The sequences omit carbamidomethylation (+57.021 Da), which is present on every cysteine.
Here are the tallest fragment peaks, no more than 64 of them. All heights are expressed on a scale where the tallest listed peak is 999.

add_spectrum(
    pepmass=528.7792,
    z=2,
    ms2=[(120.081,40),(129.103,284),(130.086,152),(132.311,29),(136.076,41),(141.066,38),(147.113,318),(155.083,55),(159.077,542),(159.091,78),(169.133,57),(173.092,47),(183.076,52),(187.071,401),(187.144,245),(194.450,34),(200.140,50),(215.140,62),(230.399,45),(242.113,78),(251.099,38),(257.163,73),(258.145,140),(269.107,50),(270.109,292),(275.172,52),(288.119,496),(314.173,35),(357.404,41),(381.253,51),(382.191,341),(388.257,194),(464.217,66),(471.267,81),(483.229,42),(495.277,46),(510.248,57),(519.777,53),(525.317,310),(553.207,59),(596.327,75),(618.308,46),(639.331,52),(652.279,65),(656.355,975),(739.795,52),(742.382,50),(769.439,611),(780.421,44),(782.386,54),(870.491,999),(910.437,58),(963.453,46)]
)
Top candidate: DATIMHLQK
How sure: 0.99
Alternatives: n/a
Mods: none
Monoisotopic mass: 1055.5434 Da
Precursor mass error: +0.5 ppm
Intensity explained: 85%
Bond coverage: 8 of 8
Protein: Sorting nexin-16 (LOC113508993, A0A7E5X5J3)
Taxon: Trichoplusia ni
Fragment ions:
y7	870.491
y5	656.355
y6	769.439
a2	159.077
b3	288.119
b2	187.071
int IMH	382.191
y1	147.113
y4	525.317
b3-H2O	270.109
y1-H2O	129.103
int TI-CO	187.144
y3	388.257
y1-NH3	130.086
y2-NH3	258.145
y8 2+	471.267
y2-H2O	257.163
int TI	215.140
b8	910.437
int MHLQ	510.248
int AT-H2O	155.083
b7	782.386
prec-H2O 2+	519.777
y5-NH3	639.331
y2	275.172
int MH	269.107
int AT	173.092
int IMHL	495.277

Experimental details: Organisms in this study: Spodoptera frugiperda and Trichoplusia ni. Enzyme used for proteolysis: trypsin. Fragment peaks have been charge-reduced to 1+ wherever their charge could be determined.